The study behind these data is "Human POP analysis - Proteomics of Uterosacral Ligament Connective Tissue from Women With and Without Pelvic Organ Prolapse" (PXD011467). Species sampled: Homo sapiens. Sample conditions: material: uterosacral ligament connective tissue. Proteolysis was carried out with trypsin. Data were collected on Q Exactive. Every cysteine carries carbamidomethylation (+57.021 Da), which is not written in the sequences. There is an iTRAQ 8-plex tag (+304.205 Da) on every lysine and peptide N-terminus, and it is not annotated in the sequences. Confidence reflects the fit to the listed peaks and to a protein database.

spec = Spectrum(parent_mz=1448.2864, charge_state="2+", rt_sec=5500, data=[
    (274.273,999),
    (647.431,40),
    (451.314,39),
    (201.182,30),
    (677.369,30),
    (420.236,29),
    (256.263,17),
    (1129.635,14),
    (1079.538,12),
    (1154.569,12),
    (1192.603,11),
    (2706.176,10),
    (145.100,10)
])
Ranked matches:
#1 DGTVLCELINALYPEGQAPVK - fairly high, 90%
Elemental formula: C115[13C]14H211N31[15N]2O39S
Intensity explained: 14%
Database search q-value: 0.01
Taxon: Homo sapiens
Neutral mass: 2894.558 Da
Residues the ladder does not order: G2-V4, L5-E7, I9-Y13, P14-A18, P19-V20
Marked peaks: [(420.236, "b1"), (451.314, "y1"), (647.431, "y3"), (677.369, "b4"), (1079.538, "b7"), (1129.635, "y8"), (1192.603, "b8")]